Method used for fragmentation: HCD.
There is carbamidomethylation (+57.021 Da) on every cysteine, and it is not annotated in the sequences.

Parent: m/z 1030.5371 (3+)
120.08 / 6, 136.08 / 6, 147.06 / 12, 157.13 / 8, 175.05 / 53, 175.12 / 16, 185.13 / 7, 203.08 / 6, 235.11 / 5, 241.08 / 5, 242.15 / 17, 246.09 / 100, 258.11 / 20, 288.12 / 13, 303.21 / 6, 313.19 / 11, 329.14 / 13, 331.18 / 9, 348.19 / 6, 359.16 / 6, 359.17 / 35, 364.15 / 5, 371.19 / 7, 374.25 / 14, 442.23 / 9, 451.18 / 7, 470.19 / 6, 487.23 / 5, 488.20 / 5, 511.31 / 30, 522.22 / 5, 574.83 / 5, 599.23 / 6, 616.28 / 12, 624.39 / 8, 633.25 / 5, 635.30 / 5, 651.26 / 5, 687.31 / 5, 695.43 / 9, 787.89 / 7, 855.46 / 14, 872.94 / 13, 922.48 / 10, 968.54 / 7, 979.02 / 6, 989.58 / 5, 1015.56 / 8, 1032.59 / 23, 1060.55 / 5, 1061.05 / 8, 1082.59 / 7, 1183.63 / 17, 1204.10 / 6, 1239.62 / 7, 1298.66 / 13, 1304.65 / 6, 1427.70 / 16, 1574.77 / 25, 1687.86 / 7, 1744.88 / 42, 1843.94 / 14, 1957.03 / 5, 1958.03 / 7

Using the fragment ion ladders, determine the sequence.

Since the precursor at m/z 1030.5371 has charge 3+, its neutral mass is 3088.589 Da.

With water plus a proton (19.018) as the starting point, the y ladder from the C-terminus reads:
y1 175.12: +156.10 = R
y2 303.21: +128.09 = K
y3 374.25: +71.04 = A
y4 511.31: +137.06 = H
y5 624.39: +113.08 = L/I
y6 695.43: +71.04 = A
y7 855.46: +160.03 = C(+57.02)
y8 968.54: +113.08 = L/I
y9 1082.59: +114.05 = N
y10 1183.63: +101.04 = T
y11 1298.66: +115.03 = D
y12 1427.70: +129.04 = E
y13 1574.77: +147.07 = F
y14 1687.86: +113.09 = L/I
y15 1744.88: +57.02 = G
y16 1843.94: +99.06 = V
y17 1957.03: +113.09 = L/I
The whole peptide (MH+) lies 1132.57 above the last y ion, matching a gap that this step does not resolve

Putting the steps together: <1132.57>LVGLFEDTNLCALHAKR. This is not a full sequence. I and L are not distinguished.

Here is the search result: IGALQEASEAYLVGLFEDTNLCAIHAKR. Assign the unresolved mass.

1132.57 = IGALQEASEAY (calculated 1132.540)
Calculated mass 3088.565 Da; observed 3088.589 Da.

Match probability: 0.99
Fragment ions: 1744.88 -> y15+, 511.31 -> y4+, 1574.77 -> y13+, 258.11 -> internal QE, 242.15 -> b3+, 1183.63 -> y10+, 1427.70 -> y12+, 175.12 -> y1+, 374.25 -> y3+, 855.46 -> y7+, 1843.94 -> y16+, 1298.66 -> y11+, 288.12 -> internal EAS, 329.14 -> internal QEA, 872.94 -> y15++, 313.19 -> internal ALQ, 922.48 -> y16++, 442.23 -> internal ALQE, 695.43 -> y6+, 1061.05 -> y18++ M+1, 157.13 -> internal AL-CO, 624.39 -> y5+, 1082.59 -> y9+, 1958.03 -> y17+ M+1, 371.19 -> internal LQE, 451.18 -> internal SEAY, 185.13 -> internal AL, 787.89 -> y13++, 1239.62 -> y22++, 968.54 -> y8+, 1687.86 -> y14+, 1204.10 -> y21++, 303.21 -> y2+, 348.19 -> internal AYL, 359.16 -> internal ASEA, 979.02 -> y17++, 136.08 -> Imm-Y, 120.08 -> Imm-F, 1957.03 -> y17+, 1060.55 -> y18++, 364.15 -> internal EAY, 235.11 -> internal AY